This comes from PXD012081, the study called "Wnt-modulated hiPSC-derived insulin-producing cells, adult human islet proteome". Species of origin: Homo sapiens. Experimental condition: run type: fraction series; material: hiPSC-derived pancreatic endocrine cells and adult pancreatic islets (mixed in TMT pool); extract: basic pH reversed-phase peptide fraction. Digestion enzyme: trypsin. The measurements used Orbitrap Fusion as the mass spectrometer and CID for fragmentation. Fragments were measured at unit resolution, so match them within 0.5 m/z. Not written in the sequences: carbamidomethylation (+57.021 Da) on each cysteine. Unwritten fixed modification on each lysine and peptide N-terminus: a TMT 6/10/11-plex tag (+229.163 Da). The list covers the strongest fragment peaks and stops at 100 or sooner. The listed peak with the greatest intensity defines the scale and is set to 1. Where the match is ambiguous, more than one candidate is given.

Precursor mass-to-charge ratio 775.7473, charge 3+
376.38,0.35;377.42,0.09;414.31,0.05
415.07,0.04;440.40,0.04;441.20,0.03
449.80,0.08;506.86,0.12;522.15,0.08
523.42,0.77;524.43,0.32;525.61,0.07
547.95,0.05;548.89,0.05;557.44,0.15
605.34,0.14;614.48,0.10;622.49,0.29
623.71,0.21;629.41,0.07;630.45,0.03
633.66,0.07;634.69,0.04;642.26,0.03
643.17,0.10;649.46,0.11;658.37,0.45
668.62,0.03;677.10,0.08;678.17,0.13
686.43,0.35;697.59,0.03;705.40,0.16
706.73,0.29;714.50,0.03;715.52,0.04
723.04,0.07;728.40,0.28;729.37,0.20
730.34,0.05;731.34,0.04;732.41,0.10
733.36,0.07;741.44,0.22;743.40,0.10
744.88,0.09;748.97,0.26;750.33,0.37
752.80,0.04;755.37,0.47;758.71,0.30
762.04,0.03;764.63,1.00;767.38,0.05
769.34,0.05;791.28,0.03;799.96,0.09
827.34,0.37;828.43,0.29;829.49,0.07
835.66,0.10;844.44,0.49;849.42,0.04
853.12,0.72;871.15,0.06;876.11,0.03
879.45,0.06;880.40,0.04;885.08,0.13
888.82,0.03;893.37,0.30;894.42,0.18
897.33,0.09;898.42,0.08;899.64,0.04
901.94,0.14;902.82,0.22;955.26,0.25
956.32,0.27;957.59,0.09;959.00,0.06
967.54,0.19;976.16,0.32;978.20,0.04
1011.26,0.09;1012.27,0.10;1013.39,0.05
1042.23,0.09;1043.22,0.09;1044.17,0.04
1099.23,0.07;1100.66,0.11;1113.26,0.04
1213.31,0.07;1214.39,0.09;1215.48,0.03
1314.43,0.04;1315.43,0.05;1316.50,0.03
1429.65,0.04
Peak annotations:
ion	m/z
y1	376.38
y1 M+1	377.42
y2	523.42
y2 M+1	524.43
y3	622.49
b4	629.41
b4 M+1	630.45
y10-18(2+)	677.10
b5	728.40
y11(2+)	750.33
y4	769.34
b6	827.34
y5	897.33
b15(2+)	901.94
Match: VNGEVVQSGNTNQM[+15.9949]VFK
Est. probability: 0.99
Molecular formula: C94[13C]8H167N25[15N]2O32S
Precursor mass error: +0.0 ppm
Matched intensity: 22%
Bonds covered: 8 of 16
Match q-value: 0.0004
Protein: Oxaloacetate tautomerase FAHD2A, mitochondrial (FAHD2A, Q96GK7)
Position in protein: 239-255
Species: Homo sapiens
Precursor neutral mass: 2324.220 Da